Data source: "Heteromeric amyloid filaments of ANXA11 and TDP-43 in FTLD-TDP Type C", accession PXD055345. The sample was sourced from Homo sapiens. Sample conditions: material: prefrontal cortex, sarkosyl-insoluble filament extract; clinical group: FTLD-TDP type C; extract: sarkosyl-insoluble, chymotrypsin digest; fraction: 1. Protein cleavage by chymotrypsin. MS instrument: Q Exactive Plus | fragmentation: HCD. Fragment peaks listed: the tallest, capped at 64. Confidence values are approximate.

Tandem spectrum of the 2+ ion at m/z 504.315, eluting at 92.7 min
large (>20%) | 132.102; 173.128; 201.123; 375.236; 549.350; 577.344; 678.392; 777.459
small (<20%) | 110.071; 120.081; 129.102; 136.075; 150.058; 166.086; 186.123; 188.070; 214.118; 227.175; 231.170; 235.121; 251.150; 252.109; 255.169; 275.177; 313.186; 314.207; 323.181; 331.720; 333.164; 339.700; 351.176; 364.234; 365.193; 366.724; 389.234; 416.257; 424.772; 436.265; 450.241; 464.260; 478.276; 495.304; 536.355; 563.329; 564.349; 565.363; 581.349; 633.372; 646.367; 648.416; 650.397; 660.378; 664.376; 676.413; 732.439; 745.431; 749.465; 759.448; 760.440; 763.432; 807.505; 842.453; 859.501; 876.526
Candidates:
1) SLLLHNVVL (very strong)
Modifications: none; Chemical formula: C47H82N12O12; Share of listed intensity explained: 70%; Bond coverage: 6 of 8; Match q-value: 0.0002; Source protein: LETM1 domain-containing protein 1 (LETMD1, Q6P1Q0); Taxon: Homo sapiens; Precursor neutral mass: 1006.615 Da; Residues whose order the peaks leave open: S1-L2, L4-H5
Assigned peaks:
132.10: y1
231.17: y2
807.51: y7
201.12: b2
314.21: b3
564.35: b5
678.39: b6
339.70: b6++
777.46: b7
389.23: b7++
876.53: b8
660.38: b6-H2O
759.45: b7-H2O
760.44: b7-NH3
859.50: b8-NH3
173.13: a2
536.36: a5
650.40: a6
749.47: a7
495.30: precursor-H2O++
186.12: int(NV-CO)
214.12: int(NV)
227.18: int(LL)
251.15: int(LH)
252.11: int(HN)
313.19: int(NVV)
351.18: int(HNV)
364.23: int(LLH)
365.19: int(LHN)
464.26: int(LHNV)
478.28: int(LLHN)
110.07: immonium H